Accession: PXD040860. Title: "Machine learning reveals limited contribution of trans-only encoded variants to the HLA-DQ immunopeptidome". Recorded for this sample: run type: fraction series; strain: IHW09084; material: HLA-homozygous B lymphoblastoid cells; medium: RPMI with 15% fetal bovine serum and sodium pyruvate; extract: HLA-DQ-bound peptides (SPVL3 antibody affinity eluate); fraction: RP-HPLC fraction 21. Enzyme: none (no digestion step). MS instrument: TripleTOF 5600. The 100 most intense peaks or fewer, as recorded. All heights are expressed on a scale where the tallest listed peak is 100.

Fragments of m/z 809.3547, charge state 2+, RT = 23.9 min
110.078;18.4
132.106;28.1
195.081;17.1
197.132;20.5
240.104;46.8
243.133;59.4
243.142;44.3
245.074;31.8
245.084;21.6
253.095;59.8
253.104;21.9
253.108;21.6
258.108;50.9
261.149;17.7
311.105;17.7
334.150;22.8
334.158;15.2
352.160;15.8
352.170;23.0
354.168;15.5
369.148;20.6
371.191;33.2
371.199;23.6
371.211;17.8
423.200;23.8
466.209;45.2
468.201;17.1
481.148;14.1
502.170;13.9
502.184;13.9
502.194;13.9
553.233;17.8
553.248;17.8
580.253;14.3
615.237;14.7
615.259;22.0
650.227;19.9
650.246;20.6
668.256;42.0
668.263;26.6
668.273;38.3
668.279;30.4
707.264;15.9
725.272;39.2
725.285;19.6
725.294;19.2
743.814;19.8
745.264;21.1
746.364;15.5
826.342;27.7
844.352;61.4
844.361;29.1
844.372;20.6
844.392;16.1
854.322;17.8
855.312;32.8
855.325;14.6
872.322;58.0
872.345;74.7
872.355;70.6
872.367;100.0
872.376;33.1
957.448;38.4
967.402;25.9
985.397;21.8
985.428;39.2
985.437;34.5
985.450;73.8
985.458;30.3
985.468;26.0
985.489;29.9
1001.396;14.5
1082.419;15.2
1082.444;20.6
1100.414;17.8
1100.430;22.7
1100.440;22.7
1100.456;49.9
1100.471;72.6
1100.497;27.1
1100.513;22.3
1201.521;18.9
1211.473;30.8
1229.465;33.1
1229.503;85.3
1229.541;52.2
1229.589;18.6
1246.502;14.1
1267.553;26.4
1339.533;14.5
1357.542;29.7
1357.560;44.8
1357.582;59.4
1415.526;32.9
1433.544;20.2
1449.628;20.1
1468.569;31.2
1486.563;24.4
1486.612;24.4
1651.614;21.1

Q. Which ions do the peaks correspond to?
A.
261.149 → y2
746.364 → y6
253.095 → b2
352.160 → b3
466.209 → b4
553.233 → b5
668.263 → b6
725.285 → b7
872.355 → b8
985.437 → b9
1100.471 → b10
1229.503 → b11
615.259 → b11(2+)
1357.560 → b12
1486.612 → b13
743.814 → b13(2+)
243.133 → y2-H2O
371.191 → y3-H2O
334.150 → b3-H2O
650.246 → b6-H2O
707.264 → b7-H2O
855.312 → b8-NH3
1082.444 → b10-H2O
1211.473 → b11-H2O
1339.533 → b12-H2O
1468.569 → b13-H2O
844.361 → a8
957.448 → a9
1201.521 → a11

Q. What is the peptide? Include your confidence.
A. HDVNSDGFLDEQEL
Confidence: 99%

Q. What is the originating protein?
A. Nucleobindin-2 (NUCB2, P80303), residues 253 to 266.

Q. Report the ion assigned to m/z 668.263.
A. Peak m/z 668.263 -> b6: the first 6 residues (HDVNSD), charge 1+.

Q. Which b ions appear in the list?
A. b2, b3, b4, b5, b6, b7, b8, b9, b10, b11, b12 and b13.

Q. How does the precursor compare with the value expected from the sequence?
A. From the calculated m/z, 809.3550, an error of -0.4 ppm follows.